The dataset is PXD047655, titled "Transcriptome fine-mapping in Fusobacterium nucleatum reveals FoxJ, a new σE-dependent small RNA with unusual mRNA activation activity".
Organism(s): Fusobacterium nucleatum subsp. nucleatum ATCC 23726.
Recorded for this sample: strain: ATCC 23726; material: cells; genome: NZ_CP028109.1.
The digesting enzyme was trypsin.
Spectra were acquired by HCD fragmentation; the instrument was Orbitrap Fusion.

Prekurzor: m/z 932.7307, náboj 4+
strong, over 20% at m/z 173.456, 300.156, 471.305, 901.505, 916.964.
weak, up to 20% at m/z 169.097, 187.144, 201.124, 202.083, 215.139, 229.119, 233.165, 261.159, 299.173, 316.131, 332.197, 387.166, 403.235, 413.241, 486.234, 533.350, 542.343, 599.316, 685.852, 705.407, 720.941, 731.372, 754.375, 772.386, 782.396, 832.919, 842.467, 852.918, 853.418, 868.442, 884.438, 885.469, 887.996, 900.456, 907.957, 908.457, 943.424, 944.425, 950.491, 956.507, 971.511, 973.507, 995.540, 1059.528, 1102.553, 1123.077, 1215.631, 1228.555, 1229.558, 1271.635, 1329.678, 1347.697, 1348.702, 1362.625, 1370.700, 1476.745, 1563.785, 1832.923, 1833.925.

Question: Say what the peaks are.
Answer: y4 at 471.305; y5 +A at 542.343; y6 +Y at 705.407; y7 +H at 842.467; y8 +E at 971.511; y9 +M at 1102.553; y10 +L at 1215.631; y11 +N at 1329.678; y12 +F at 1476.745; y13 +S at 1563.785; y13++ at 782.396; y14++ +T at 832.919; y15++ +A at 868.442; y16 +P at 1832.923; y16++ at 916.964; y17++ +L at 973.507; y20++ +ADL at 1123.077; b2 +IT at 215.139; b8 at 772.386; b9 +L at 885.469; b10 +A at 956.507; b13 +NSN at 1271.635; b14 +V at 1370.700; y10-H2O++ at 599.316; y16-H2O++ at 907.957; y16-NH3++ at 908.457; b8-H2O at 754.375; a2 at 187.144; int. PA at 169.097; int. DL-CO at 201.124; int. NS at 202.083; int. DL at 229.119; int. INA at 299.173; int. IAD at 300.156; int. ANSN at 387.166; int. IADL at 413.241; y16 M+1 at 1833.925

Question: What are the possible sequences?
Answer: ITDSGINALANSNVIADLLPATSFNLMEHYAPARK
P(correct): 0.99
Competing matches: nothing close

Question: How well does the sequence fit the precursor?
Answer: Calculated m/z 932.7333 implies an error of -2.7 ppm.

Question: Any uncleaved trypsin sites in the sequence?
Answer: Missed after R34; count 1.

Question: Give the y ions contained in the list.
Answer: y4, y5, y6, y7, y8, y9, y10, y11, y12, y13, y14, y15, y16, y17 and y20.

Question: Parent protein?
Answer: Imidazolonepropionase (hutI, Q8RFG1), residues 275 to 309.